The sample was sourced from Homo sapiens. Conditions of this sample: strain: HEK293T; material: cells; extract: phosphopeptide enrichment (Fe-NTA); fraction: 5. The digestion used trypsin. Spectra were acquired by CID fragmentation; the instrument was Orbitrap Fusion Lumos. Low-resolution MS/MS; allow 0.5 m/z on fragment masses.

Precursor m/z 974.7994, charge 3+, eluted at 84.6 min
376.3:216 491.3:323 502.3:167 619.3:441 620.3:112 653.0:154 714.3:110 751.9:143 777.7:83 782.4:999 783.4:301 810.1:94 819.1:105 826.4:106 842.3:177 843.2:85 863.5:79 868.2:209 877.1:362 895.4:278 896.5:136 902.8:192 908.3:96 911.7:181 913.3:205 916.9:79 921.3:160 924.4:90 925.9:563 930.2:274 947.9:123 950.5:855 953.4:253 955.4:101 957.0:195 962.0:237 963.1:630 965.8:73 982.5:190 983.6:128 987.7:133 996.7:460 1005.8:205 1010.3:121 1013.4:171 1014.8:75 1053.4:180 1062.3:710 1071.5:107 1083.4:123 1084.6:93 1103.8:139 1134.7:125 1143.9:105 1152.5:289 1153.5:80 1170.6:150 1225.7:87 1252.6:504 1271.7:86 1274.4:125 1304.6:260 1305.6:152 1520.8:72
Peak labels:
782.4 → y4
619.3 → y3
877.1 → b14^2
491.3 → y2
783.4 → y4 isotope
1152.5 → b19^2 or y8-18
895.4 → y5
1304.6 → b10
962.0 → b16-18^2
376.3 → y1
982.5 → y6
842.3 → b6
502.3 → b3
1305.6 → b10 isotope
1170.6 → y8
751.9 → b12-18^2
1103.8 → b19-98^2
896.5 → y5 isotope
983.6 → y6 isotope
620.3 → y3 isotope
714.3 → b5
826.4 → b13^2
908.3 → y14^2
810.1 → y12^2
1271.7 → y9
843.2 → b6 isotope
777.7 → b13-98^2
1014.8 → b17^2
965.8 → b17-98^2
1520.8 → b12
Call: [TMT6plex]-QGSPDQVS[Phospho]PVSEMTSTSLYQDK[TMT6plex] (0.98)
Mods: a TMT 6/10/11-plex tag on the N-terminus, phosphorylation on S8 and a TMT 6/10/11-plex tag on K22; Monoisotopic mass: 2921.3771 Da; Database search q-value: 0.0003; Measured neutral mass: 2921.376 Da